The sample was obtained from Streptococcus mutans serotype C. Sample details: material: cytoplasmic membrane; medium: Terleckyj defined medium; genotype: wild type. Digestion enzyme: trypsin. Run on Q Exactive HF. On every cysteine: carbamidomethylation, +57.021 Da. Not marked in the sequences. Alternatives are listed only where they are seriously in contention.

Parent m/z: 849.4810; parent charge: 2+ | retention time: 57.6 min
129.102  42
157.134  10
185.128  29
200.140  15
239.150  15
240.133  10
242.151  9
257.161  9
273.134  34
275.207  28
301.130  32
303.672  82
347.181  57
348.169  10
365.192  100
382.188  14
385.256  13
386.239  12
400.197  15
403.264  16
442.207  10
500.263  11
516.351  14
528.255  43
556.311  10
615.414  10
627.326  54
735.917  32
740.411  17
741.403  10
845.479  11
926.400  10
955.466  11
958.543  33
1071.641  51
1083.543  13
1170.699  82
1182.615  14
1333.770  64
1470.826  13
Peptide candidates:
  NIHYVIIDDVIQKK [0.99]
Modifications: none
Calculated mass: 1696.9512 Da
Error: -2.2 ppm
Protein match: BMP family protein (lpp, Q4U3W7)
Position in protein: 121-134
Taxon: Streptococcus mutans
Observed mass: 1696.947 Da
Order taken from the database: N1-I2
Peak labels: y1-H2O at 129.102, a2 at 200.140, int(IQ) at 242.151, int(QK) at 257.161, int(HY-CO) at 273.134, y2 at 275.207, int(HY) at 301.130, b3-H2O at 347.181, b3-NH3 at 348.169, b3 at 365.192, y3-H2O at 385.256, y3-NH3 at 386.239, int(HYV) at 400.197, y3 at 403.264, a4 at 500.263, y4 at 516.351, b4 at 528.255, y5 at 615.414, b5 at 627.326, y12²⁺ at 735.917, b6 at 740.411, y7 at 845.479, y8 at 958.543, y9 at 1071.641, b9 at 1083.543, y10 at 1170.699, b10 at 1182.615, y11 at 1333.770, y12 at 1470.826